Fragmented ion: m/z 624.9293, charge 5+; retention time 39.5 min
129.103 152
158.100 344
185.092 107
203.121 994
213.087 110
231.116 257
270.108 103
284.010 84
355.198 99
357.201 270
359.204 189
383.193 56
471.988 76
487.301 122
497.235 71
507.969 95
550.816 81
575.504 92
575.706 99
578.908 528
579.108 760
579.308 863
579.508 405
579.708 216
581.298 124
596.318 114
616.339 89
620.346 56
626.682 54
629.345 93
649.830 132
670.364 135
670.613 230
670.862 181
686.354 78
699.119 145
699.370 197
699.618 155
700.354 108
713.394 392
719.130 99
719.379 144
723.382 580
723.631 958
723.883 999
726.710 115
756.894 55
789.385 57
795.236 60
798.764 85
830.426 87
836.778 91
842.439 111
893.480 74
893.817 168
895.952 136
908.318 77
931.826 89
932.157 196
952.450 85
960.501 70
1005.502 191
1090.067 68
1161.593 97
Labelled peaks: [(203.121, "a2"), (231.116, "b2"), (270.108, "int(PDG)"), (355.198, "int(PEK)"), (357.201, "y6++"), (359.204, "y3"), (383.193, "int(PDGI)"), (487.301, "y4"), (497.235, "int(PDGIN)"), (578.908, "y25^5"), (579.108, "y25^5 isotope"), (579.308, "y25^5 2nd isotope"), (579.508, "y25^5 3rd isotope"), (581.298, "y10++"), (616.339, "y5"), (649.830, "y11++"), (700.354, "y12++"), (713.394, "y6"), (756.894, "y13++"), (798.764, "y20+++"), (830.426, "y14++"), (836.778, "y21+++"), (842.439, "y7"), (893.480, "y23+++"), (893.817, "y23+++ isotope"), (895.952, "y15++"), (931.826, "y24+++"), (932.157, "y24+++ isotope"), (1005.502, "y8"), (1161.593, "y10")]
Matches:
1. MVPDGINPKLHKMFITHGVYEPEKPSR - firm
Theoretical neutral mass: 3119.6049 Da; Error: +1.7 ppm; Cleavages seen: 17 of 26; Protein match: Fanconi anemia group M protein (FANCM, Q8IYD8); Location: 628-654; Protein's organism: Homo sapiens; Stretches of unproven order: M1-V2, G5-I6, P8-K12, G18-V19, P25-R27

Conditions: Sample from Homo sapiens. Digestion of the proteins employed trypsin. Which fragmentation method? HCD.